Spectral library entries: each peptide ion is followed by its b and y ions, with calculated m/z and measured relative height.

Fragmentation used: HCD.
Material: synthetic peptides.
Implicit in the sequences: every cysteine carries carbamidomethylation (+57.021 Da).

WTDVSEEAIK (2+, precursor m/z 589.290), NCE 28
#1 147.113/29 (y1)
#2 260.197/12 (y2)
#3 288.134/41 (b2)
#4 331.234/16 (y3)
#5 388.213/2 (y7^2)
#6 403.161/18 (b3)
#7 460.277/16 (y4)
#8 502.230/4 (b4)
#9 676.351/60 (y6)
#10 775.420/26 (y7)
#11 890.447/100 (y8)
#12 991.494/57 (y9)

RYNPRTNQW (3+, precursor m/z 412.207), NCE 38
#1 205.097/33 (y1)
#2 217.611/3 (b3^2)
#3 320.172/25 (b2)
#4 344.188/32 (b5^2)
#5 394.712/11 (b6^2)
#6 434.215/82 (b3)
#7 451.733/100 (b7^2)
#8 515.763/19 (b8^2)
#9 531.267/8 (b4)

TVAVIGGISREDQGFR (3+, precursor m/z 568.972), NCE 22
#1 201.123/18 (b2)
#2 272.160/8 (b3)
#3 371.229/7 (b4)
#4 484.313/2 (b5)
#5 507.267/1 (y4)
#6 582.791/4 (y10^2)
#7 611.302/24 (y11^2)
#8 667.844/29 (y12^2)
#9 717.378/15 (y13^2)
#10 752.897/100 (y14^2)

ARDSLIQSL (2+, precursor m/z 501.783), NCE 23
#1 132.102/16 (y1)
#2 219.134/75 (y2)
#3 328.690/8 (b6^2)
#4 347.193/16 (y3)
#5 392.719/14 (b7^2)
#6 430.204/1 (b4)
#7 436.235/20 (b8^2)
#8 460.277/3 (y4)
#9 543.289/28 (b5)
#10 656.373/83 (b6)
#11 784.431/100 (b7)
#12 871.463/18 (b8)

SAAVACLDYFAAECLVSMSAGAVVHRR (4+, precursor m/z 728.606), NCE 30
#1 159.076/21 (b2)
#2 175.119/14 (y1)
#3 230.114/38 (b3)
#4 329.182/18 (b4)
#5 400.219/12 (b5)
#6 433.259/3 (y8^2)
#7 476.775/8 (y9^2)
#8 514.938/6 (y14^3)
#9 542.296/21 (y10^2)
#10 557.952/2 (y15^3)
#11 560.250/8 (b6)
#12 585.812/83 (y11^2)
#13 635.346/100 (y12^2)
#14 673.334/3 (b7)
#15 691.888/53 (y13^2)
#16 771.903/92 (y14^2)
#17 788.361/18 (b8)
#18 836.424/64 (y15^2)
#19 871.943/86 (y16^2)
#20 907.462/83 (y17^2)
#21 951.424/18 (b9)
#22 980.996/38 (y18^2)
#23 1062.527/17 (y19^2)
#24 1098.492/9 (b10)
#25 1120.041/24 (y20^2)
#26 1169.530/6 (b11)
#27 1176.583/10 (y21^2)
#28 1256.598/3 (y22^2)

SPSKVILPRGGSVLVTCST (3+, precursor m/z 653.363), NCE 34
#1 120.066/25 (y1)
#2 185.092/26 (b2)
#3 207.098/26 (y2)
#4 272.124/8 (b3)
#5 367.128/12 (y3)
#6 400.219/22 (b4)
#7 468.176/5 (y4)
#8 499.287/30 (b5)
#9 590.346/13 (b12^2)
#10 612.372/13 (b6)
#11 639.880/78 (b13^2)
#12 696.422/100 (b14^2)
#13 725.456/10 (b7)
#14 745.956/27 (b15^2)
#15 876.495/3 (b17^2)
#16 1278.753/9 (b13)
#17 1391.837/10 (b14)
#18 1490.905/1 (b15)

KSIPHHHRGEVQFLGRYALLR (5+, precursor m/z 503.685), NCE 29
#1 175.119/39 (y1)
#2 288.203/15 (y2)
#3 401.287/17 (y3)
#4 424.759/12 (y7^2)
#5 469.585/9 (b12^3)
#6 481.301/24 (y8^2)
#7 497.278/37 (b8^2)
#8 518.608/9 (b13^3)
#9 554.835/44 (y9^2)
#10 559.990/10 (y14^3)
#11 605.676/80 (y15^3)
#12 618.864/17 (y10^2)
#13 639.844/11 (b11^2)
#14 651.362/78 (y16^3)
#15 697.049/15 (y17^3)
#16 729.400/100 (y18^3)

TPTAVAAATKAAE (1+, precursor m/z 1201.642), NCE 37
#1 199.108/49 (b2)
#2 300.155/33 (b3)
#3 371.193/100 (b4)
#4 418.230/24 (y4)
#5 470.261/56 (b5)
#6 519.277/7 (y5)
#7 541.298/45 (b6)
#8 612.335/25 (b7)
#9 683.372/10 (b8)
#10 732.389/7 (y8)
#11 983.552/6 (b11)
#12 1054.589/10 (b12)